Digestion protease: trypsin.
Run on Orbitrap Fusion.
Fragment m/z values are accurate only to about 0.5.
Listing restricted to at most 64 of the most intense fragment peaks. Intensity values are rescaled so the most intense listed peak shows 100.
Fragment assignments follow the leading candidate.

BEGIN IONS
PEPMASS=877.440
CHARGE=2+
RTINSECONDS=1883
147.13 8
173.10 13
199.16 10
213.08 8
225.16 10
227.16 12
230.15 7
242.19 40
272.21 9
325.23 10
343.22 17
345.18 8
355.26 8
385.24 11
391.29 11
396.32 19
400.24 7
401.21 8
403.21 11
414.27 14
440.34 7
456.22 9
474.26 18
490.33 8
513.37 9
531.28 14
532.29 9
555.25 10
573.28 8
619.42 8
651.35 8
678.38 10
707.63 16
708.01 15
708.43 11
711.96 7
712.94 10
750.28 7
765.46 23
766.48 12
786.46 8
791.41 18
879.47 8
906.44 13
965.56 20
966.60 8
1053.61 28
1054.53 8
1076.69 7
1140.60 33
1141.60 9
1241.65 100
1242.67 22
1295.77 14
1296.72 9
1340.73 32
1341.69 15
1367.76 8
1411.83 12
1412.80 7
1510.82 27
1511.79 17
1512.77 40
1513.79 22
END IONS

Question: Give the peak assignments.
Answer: y1 +K = 147.13, y3 +MI = 391.29, y4 +V = 490.33, y5 +E = 619.42, y7 +GD = 791.41, y8 +D = 906.44, y9 +F = 1053.61, y10 +S = 1140.60, y11 +T = 1241.65, y12 +V = 1340.73, y13 +A = 1411.83, y14 +T = 1512.77, b2 +LQ = 242.19, b3 +T = 343.22, b4 +A = 414.27, b5 +V = 513.37, b2-NH3 = 225.16, b3-H2O = 325.23, b4-H2O = 396.32, y9 M+1 = 1054.53, y10 M+1 = 1141.60, y11 M+1 = 1242.67, y12 M+1 = 1341.69, y13 M+1 = 1412.80, y14 M+1 = 1513.79

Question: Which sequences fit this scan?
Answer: LQTAVTSFDGDEVMIK (0.99)

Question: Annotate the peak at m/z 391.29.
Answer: m/z 391.29 = y3; the last 3 residues (MIK), charge 1+.

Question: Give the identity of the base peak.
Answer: For m/z 1241.65, the assignment is y11: the last 11 residues (TSFDGDEVMIK), charge 1+.

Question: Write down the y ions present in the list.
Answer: y1, y3, y4, y5, y7, y8, y9, y10, y11, y12, y13 and y14.

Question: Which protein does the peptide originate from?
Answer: NADH:ubiquinone reductase (non-electrogenic) (Nmar_0008, A9A4Z9), residues 239 to 254.